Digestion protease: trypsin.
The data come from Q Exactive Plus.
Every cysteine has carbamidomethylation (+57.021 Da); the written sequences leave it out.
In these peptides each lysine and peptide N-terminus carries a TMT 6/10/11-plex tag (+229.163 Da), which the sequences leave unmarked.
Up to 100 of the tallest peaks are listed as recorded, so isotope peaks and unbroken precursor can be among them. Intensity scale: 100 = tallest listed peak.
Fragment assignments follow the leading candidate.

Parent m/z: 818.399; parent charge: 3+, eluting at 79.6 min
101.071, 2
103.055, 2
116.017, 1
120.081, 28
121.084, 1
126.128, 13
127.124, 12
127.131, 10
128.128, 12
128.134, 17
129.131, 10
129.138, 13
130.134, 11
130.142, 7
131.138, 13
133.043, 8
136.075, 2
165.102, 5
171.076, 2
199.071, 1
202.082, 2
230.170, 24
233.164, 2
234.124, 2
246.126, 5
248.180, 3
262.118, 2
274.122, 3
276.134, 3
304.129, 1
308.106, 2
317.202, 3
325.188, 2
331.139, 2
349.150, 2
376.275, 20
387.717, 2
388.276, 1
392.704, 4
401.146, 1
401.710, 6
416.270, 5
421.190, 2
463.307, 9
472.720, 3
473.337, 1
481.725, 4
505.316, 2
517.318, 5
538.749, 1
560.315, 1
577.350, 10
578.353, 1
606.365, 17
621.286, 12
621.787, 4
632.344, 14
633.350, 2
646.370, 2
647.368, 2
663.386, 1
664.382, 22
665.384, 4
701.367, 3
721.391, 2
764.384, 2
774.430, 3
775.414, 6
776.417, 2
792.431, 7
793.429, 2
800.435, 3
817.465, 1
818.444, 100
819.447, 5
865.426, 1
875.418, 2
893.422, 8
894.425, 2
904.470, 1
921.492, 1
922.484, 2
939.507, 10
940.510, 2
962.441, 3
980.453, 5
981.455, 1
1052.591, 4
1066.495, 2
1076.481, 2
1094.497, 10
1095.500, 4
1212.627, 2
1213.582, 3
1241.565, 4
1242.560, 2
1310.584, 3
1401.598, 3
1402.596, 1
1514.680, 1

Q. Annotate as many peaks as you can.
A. y(1) 376.275, y(2) 463.307, y(3) 577.350, y(4) 664.382, y(6) 939.507, y(7) 1052.591, y(8) 1212.627, b(1) 317.202, b(2) 416.270, b(3) 517.318, b(4) 632.344, b(6) 893.422, b(7) 980.453, b(8) 1094.497, b(9) 1241.565, b(10) 1401.598, b(11) 1514.680, y(4)-H2O 646.370, y(5)-H2O 774.430, y(5)-NH3 775.414, y(5)-H2O++ 387.717, y(6)-H2O 921.492, y(6)-NH3 922.484, b(6)-H2O 875.418, b(7)-H2O 962.441, b(8)-H2O 1076.481, a(2) 388.276, a(6) 865.426, a(8) 1066.495, internal SN 202.082, internal NF-CO 234.124, internal CL-CO 246.126, internal NF 262.118, internal CL 274.122, internal FQ 276.134, internal FC 308.106, internal SNF-H2O 331.139, internal SNF 349.150, internal FCL 421.190, immonium Q 101.071, immonium F 120.081, immonium C(cam) 133.043, intact tag 230.170, reporter 126.128, reporter 127.124, reporter 127.131, reporter 128.128, reporter 128.134, reporter 129.131, reporter 129.138, reporter 130.134, reporter 130.142, reporter 131.138, immonium F M+1 121.084, y(3) M+1 578.353, b(4) M+1 633.350, y(4) M+1 665.384, y(5)-NH3 M+1 776.417, b(6) M+1 894.425, y(6) M+1 940.510, b(7) M+1 981.455, b(8) M+1 1095.500, b(9) M+1 1242.560, b(10) M+1 1402.596

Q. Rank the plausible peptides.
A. SVTDCTSNFCLFQSNSK, secure, 99%

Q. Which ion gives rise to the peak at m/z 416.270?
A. m/z 416.270: b(2), the first 2 residues (SV), charge 1+.

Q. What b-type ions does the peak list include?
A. b1, b2, b3, b4, b6, b7, b8, b9, b10 and b11.